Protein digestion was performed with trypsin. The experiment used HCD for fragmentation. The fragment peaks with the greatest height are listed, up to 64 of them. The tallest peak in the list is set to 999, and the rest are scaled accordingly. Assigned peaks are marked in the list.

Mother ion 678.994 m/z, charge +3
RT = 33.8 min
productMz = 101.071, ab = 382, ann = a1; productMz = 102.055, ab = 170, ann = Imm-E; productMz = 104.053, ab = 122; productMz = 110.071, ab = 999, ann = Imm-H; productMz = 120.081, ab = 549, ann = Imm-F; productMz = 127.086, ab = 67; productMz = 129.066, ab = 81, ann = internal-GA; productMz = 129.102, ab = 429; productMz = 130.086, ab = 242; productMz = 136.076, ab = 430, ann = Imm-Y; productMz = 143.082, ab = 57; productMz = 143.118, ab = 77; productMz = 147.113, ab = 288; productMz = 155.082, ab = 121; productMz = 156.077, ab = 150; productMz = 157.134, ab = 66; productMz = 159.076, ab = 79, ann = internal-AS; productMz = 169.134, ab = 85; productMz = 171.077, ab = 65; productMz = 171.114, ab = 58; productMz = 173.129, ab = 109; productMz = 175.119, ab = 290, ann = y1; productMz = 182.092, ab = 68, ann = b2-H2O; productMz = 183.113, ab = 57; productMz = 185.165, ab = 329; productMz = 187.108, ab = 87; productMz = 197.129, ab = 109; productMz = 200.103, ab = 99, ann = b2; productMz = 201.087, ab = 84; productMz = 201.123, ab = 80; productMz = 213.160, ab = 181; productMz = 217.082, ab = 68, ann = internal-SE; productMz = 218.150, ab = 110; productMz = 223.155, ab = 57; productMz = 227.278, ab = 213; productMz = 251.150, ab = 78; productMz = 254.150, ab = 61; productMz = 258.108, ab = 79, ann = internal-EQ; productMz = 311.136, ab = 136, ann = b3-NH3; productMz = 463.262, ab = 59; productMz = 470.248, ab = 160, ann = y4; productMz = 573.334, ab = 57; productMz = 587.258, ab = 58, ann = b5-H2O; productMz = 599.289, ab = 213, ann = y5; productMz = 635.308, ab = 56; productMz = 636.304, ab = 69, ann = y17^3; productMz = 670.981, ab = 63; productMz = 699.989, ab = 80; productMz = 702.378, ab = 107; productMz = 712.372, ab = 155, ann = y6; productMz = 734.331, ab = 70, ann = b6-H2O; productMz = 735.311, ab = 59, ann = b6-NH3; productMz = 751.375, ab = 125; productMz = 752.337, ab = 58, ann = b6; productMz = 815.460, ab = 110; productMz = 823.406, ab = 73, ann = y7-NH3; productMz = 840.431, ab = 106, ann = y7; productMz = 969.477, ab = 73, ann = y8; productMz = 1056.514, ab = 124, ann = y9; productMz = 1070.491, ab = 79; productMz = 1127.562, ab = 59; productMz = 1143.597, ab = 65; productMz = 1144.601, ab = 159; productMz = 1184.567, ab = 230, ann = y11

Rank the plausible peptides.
{"QAQYNFVGASEQLESAHR": "99%"}